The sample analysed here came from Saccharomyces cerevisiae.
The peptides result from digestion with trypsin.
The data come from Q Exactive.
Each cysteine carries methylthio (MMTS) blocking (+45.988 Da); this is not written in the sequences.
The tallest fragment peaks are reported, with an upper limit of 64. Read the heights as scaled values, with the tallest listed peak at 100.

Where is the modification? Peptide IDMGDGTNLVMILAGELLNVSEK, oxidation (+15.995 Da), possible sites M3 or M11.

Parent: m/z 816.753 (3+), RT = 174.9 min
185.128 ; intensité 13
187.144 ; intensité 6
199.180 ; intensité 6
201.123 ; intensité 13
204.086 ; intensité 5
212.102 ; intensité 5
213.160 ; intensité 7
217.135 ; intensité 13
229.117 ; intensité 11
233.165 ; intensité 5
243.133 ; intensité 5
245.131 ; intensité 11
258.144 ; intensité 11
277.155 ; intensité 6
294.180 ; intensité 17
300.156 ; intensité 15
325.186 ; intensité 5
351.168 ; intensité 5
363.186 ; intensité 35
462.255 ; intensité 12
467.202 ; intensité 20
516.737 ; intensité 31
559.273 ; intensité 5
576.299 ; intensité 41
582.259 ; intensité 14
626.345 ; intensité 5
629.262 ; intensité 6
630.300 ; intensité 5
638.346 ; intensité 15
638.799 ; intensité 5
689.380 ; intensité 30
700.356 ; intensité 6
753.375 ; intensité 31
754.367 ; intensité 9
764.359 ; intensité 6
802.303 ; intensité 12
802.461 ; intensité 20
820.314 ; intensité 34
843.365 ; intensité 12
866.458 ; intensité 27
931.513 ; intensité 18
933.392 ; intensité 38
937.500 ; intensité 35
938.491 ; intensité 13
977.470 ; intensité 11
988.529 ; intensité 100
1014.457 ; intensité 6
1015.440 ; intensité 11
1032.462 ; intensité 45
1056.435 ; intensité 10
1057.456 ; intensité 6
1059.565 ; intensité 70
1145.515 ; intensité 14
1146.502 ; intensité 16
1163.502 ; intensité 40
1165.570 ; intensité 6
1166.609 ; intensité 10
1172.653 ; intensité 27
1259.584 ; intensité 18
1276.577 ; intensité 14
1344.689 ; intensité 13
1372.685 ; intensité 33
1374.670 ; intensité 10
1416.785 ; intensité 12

The signal assigned to b8 at 820.314, b9 at 933.392 and b10 at 1032.462 is compatible with M3 and not with M11. The position is M3, as in IDM[+15.9949]GDGTNLVMILAGELLNVSEK.

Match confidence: near certain, 99%
Fragment matches: 185.128 -> internal LA | 201.123 -> a2 | 213.160 -> internal LV | 217.135 -> internal MI-CO | 229.117 -> b2 | 243.133 -> internal EL | 245.131 -> internal MI | 258.144 -> y2-H2O | 300.156 -> internal GEL | 363.186 -> y3 | 462.255 -> y4 | 559.273 -> y5-NH3 | 576.299 -> y5 | 689.380 -> y6 | 802.303 -> b8-H2O | 802.461 -> y7 | 820.314 -> b8 | 931.513 -> y8 | 933.392 -> b9 | 988.529 -> y9 | 1014.457 -> b10-H2O | 1015.440 -> b10-NH3 | 1032.462 -> b10 | 1059.565 -> y10 | 1163.502 -> b11 | 1172.653 -> y11 | 1276.577 -> b12 | 1416.785 -> y13